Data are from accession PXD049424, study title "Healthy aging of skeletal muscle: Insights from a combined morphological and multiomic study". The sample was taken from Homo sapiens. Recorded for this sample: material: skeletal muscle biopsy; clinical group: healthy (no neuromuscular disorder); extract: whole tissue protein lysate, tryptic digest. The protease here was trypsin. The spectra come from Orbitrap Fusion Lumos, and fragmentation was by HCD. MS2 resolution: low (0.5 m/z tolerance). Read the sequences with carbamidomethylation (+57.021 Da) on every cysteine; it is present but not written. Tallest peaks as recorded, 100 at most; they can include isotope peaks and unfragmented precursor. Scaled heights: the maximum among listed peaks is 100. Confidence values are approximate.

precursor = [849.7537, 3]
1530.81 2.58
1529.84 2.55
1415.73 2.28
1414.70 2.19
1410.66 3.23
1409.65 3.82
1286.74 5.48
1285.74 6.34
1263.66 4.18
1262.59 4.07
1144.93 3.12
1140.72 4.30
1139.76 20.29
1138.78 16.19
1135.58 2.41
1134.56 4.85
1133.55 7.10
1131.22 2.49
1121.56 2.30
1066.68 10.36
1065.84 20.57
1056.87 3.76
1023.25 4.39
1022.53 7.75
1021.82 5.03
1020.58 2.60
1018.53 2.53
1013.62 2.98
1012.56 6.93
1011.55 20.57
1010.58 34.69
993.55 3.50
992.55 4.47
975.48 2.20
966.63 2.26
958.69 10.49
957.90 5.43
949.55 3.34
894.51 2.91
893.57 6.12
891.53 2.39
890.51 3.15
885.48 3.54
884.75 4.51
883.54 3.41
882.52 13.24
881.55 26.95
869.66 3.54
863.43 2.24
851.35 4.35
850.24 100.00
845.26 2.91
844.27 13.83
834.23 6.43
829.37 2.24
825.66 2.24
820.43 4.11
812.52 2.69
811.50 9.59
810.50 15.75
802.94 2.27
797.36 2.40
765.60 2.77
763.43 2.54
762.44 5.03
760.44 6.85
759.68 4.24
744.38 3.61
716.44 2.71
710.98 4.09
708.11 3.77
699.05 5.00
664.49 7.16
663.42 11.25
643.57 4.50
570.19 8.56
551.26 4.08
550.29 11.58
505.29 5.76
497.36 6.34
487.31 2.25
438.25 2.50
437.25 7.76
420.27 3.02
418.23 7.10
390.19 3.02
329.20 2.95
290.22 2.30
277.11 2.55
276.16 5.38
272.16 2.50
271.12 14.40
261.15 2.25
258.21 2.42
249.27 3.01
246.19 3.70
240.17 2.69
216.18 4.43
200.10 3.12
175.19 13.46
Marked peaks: y8 1010.58 | y7 881.55 | y8 iso1 1011.55 | y17^2 1065.84 | y9 1138.78 | y6 810.50 | b2 271.12 | y1 175.19 | y7 iso1 882.52 | y4 550.29 | y5 663.42 | y6 iso1 811.50 | y3 437.25 | b3 418.23 | b9 1133.55 | b13^2 834.23 | y10 1285.74 | y14^2 893.57 | b4 505.29 | y10 iso1 1286.74 | y15^2 957.90 | b6 762.44 | b9 iso1 1134.56 | y10^2 643.57 | y8-H2O 992.55 | y13-H2O^2 820.43 | y17^3 710.98 | y4 iso1 551.26 | b10 1262.59 | b11 1409.65 | y11^2 708.11 | b6-H2O 744.38 | b14^2 869.66 | b11 iso1 1410.66 | b7 890.51 | a3 390.19 | y3-NH3 420.27 | y12^2 765.60 | y12 iso1 1530.81 | y12 1529.84 | b6 iso1 763.43 | b8 1018.53 | y3 iso1 438.25 | y2 290.22 | y11 iso1 1415.73 | y19^3 802.94 | b4-H2O 487.31 | y13^2 829.37 | y7-H2O 863.43 | y11 1414.70
Best hit: [Formyl]-IEFSKEQQDEFKEAFLLFDR
Reliability: favoured
Precursor neutral mass: 2546.239 Da